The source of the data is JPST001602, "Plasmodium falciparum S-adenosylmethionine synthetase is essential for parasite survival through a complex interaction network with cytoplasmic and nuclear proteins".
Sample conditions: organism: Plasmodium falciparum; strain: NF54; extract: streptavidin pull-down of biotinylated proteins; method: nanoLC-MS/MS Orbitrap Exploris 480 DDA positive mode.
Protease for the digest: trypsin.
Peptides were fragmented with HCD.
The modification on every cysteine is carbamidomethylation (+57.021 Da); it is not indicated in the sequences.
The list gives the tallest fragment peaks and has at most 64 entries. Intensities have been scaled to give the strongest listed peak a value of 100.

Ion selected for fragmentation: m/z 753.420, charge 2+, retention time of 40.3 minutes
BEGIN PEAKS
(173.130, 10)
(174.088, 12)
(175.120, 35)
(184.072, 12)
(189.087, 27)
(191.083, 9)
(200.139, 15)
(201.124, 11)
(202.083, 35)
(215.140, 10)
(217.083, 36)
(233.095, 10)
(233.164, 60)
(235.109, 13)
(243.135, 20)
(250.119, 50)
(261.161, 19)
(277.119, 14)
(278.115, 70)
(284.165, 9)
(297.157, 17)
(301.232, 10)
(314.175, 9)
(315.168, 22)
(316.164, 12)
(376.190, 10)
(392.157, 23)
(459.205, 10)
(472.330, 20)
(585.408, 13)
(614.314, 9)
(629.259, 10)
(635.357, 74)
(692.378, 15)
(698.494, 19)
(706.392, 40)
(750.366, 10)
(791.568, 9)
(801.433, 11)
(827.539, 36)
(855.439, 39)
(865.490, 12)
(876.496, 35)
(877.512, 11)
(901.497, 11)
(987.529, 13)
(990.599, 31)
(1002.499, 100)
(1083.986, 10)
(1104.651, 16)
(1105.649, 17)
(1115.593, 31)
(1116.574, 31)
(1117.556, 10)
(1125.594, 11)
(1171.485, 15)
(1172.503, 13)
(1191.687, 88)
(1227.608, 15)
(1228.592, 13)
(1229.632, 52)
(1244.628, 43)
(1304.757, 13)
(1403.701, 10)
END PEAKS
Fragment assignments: {"175.120": "y1", "472.330": "y4", "585.408": "y5", "698.494": "y6", "827.539": "y7", "990.599": "y8", "1104.651": "y9", "1191.687": "y10", "1304.757": "y11", "202.083": "b2", "315.168": "b3", "184.072": "b2-H2O", "297.157": "b3-H2O", "174.088": "a2", "1105.649": "y9 iso1"}
Interpretation: NSISNYELLALIR
Chance of being right: 99%
Mods: none; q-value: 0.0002
Further peaks fit a co-eluting peptide: NYNIFYEFIQR, charge 2, m/z 753.87; its peaks: b2 278.115, b3 392.157, y5 692.378, y6 855.439, y8 1115.593, y9 1229.632